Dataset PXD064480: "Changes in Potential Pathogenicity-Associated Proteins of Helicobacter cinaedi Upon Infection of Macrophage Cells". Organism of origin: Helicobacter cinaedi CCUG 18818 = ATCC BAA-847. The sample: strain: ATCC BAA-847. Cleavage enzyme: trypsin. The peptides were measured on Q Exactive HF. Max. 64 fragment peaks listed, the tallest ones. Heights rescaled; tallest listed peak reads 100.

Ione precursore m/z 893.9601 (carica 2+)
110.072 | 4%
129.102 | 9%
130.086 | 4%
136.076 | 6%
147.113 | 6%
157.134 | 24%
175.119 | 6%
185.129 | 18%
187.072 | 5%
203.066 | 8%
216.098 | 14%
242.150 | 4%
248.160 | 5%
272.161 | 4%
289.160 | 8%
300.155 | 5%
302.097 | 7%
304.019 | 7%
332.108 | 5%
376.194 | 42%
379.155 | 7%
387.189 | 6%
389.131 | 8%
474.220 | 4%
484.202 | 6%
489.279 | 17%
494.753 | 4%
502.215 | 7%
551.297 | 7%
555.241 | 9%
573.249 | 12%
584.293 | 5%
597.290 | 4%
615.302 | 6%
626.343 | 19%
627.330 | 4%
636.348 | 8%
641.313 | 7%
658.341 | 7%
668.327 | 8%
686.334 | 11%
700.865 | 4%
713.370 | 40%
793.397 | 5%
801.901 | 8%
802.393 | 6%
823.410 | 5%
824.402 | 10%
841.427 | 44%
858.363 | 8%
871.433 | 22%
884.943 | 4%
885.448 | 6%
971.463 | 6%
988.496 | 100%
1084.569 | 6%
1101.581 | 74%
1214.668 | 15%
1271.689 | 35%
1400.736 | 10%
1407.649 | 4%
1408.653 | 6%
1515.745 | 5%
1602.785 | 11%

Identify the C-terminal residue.
Arginine (R).

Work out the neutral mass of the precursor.
Using (m/z − 1.00728) × 2, the mass is 1785.906 Da.

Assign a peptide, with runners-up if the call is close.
{"ALSDEGLLFQSHISGGR": "near certain"}

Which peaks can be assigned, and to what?
y9 988.496
y10 1101.581
y8 841.427
y4 376.194
y7 713.370
y12 1271.689
a2 157.134
y6 626.343
b2 185.129
y5 489.279
y11 1214.668
internal QS 216.098
b6 573.249
y15 1602.785
b7 686.334
y13 1400.736
y8-NH3 824.402
b6-H2O 555.241
internal SD 203.066
y12(2+) 636.348
b7-H2O 668.327
internal SDEG 389.131
y15(2+) 801.901
y3 289.160
b12-NH3(2+) 641.313
a7 658.341
internal DEG 302.097
y10(2+) 551.297
b4 387.189
y1 175.119
y10-NH3 1084.569
y9-NH3 971.463
prec-NH3(2+) 885.448
internal SDE 332.108
y14 1515.745
internal EGL 300.155
internal EG 187.072
y8-H2O 823.410
y13(2+) 700.865
prec-H2O(2+) 884.943
imm H 110.072
y9(2+) 494.753
b3 272.161